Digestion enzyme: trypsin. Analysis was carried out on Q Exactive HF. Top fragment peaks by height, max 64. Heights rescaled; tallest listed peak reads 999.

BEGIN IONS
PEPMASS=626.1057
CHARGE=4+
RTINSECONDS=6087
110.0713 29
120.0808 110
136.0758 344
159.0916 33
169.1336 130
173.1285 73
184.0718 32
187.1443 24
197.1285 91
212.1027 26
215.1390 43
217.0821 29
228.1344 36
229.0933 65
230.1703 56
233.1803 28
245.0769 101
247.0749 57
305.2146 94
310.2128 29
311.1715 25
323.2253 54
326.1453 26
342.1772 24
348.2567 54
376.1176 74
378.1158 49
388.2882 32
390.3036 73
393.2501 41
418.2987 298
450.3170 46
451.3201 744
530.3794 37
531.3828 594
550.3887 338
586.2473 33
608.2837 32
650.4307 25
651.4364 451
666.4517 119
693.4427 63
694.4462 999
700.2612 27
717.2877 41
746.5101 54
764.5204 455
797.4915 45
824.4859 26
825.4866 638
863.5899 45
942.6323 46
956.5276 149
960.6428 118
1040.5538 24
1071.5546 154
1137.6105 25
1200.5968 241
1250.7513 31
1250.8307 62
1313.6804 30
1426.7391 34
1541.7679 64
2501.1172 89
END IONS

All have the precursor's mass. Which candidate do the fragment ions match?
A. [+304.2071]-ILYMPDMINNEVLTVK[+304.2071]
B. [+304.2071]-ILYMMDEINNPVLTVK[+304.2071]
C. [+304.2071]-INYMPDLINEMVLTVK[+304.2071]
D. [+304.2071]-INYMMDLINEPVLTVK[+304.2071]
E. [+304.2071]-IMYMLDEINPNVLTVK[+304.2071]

Which one? B, [+304.2071]-ILYMMDEINNPVLTVK[+304.2071]. Tally of matched b and y ions: 9 for A, 15 for B, 6 for C, 8 for D and 10 for E.

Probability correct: 99%
Peaks accounted for: 136.08 is imm. Y | 169.13 is internal PV-28 | 187.14 is internal LT-28 | 197.13 is internal PV | 212.10 is internal NP | 215.14 is internal LT | 217.08 is internal DE-28 | 228.13 is internal IN | 229.09 is internal NN | 245.08 is internal DE | 247.07 is internal MD | 305.21 is cleaved tag | 310.21 is internal PVL | 311.17 is internal NPV | 326.15 is internal NNP | 342.18 is internal INN | 376.12 is internal MDE | 378.12 is internal MMD | 390.30 is a1 | 418.30 is b1 | 451.32 is y1 | 531.38 is b2 | 550.39 is y2 | 651.44 is y3 | 666.45 is a3 | 694.45 is b3 | 746.51 is y4-18 | 764.52 is y4 | 797.49 is a4 | 825.49 is b4 | 863.59 is y5 | 942.63 is y6-18 | 956.53 is b5 | 960.64 is y6 | 1071.55 is b6 | 1200.60 is b7 | 1313.68 is b8 | 1541.77 is b10